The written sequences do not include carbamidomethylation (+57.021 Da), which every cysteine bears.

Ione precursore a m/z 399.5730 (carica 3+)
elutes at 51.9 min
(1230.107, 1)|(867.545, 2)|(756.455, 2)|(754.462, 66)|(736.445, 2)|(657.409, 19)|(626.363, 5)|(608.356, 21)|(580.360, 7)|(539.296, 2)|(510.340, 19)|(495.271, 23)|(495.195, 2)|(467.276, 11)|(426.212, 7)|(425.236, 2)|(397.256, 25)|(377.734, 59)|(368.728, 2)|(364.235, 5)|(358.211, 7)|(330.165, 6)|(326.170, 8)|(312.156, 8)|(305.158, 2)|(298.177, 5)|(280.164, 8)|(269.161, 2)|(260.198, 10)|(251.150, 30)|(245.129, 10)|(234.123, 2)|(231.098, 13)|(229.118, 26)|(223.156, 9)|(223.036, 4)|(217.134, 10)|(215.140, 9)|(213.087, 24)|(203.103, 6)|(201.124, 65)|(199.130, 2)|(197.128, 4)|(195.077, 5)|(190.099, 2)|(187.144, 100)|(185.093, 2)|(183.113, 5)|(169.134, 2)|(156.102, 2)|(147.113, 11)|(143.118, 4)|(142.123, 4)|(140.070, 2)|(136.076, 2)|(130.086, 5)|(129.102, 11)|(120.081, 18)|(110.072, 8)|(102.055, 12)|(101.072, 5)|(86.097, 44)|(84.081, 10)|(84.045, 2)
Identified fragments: 84.045 immonium E-H2O; 84.081 immonium K-NH3; 86.097 immonium L/I; 102.055 immonium E; 110.072 immonium H; 120.081 immonium F; 129.102 y1-H2O; 130.086 y1-NH3; 147.113 y1; 187.144 int. TI-CO; 197.128 int. TI-H2O; 199.130 y3(2+); 201.124 a2; 203.103 int. ET-CO; 213.087 int. ET-H2O; 215.140 int. TI; 217.134 int. PF-CO; 223.156 int. LH-CO; 229.118 b2; 231.098 int. ET; 245.129 int. PF; 251.150 int. LH; 260.198 y2; 312.156 b3-H2O; 330.165 b3; 358.211 int. IPF; 364.235 int. LHL; 377.734 y6(2+); 397.256 y3; 425.236 b4-H2O; 495.271 int. PFLH; 510.340 y4; 608.356 int. PFLHL; 657.409 y5; 754.462 y6; 867.545 y7
Best hit: VETIPFLHLK (confidence 99%)
Mods: none; Chemical formula: C58H93N13O14; Calculated monoisotopic mass: 1195.6965 Da; Precursor mass error: +0.6 ppm; Bond coverage: 8 of 9; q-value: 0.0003; Precursor neutral mass: 1195.697 Da

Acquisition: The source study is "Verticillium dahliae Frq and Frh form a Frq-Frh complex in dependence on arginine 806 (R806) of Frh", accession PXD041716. The origin of the sample is Verticillium dahliae JR2. Sample details: strain: JR2; material: mycelium; medium: simulated xylem medium (liquid); time: 2 days. The protease used was trypsin. Measured on Q Exactive HF (HCD).